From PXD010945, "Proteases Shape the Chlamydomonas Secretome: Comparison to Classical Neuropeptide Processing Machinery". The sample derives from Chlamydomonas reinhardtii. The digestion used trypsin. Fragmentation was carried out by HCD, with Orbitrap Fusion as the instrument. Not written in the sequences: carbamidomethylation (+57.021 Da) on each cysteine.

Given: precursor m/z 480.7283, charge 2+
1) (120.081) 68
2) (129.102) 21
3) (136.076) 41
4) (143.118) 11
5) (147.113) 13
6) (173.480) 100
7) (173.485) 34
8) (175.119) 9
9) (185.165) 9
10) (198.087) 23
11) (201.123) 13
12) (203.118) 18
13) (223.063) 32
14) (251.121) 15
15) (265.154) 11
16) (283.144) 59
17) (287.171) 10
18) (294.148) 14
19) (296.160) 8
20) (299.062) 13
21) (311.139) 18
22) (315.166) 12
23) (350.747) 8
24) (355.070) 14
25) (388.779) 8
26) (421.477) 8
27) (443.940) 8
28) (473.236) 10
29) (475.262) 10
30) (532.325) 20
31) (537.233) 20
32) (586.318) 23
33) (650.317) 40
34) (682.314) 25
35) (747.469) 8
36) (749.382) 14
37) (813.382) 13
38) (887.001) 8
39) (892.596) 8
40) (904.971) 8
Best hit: FYINEM[Oxidation]K
ID confidence: 99%
Runners-up: n/a
Mods: oxidation on M6
Formula: C44H65N9O13S
Explained intensity: 44%
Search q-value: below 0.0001
Protein match: Zeta-carotene desaturase (CHLRE_07g314150v5, A8I647)
Protein positions: 178-184
Species: Chlamydomonas reinhardtii
Observed mass: 959.442 Da
Residues the ladder does not order: N4-E5
Peaks accounted for: 147.113 -> y1 +K, 294.148 -> y2 +M[Oxidation], 537.233 -> y4 +NE, 650.317 -> y5 +I, 813.382 -> y6 +Y, 311.139 -> b2 +FY, 129.102 -> y1-H2O, 473.236 -> y4-CH4SO, 586.318 -> y5-CH4SO, 749.382 -> y6-CH4SO, 283.144 -> a2, 120.081 -> imm. F, 136.076 -> imm. Y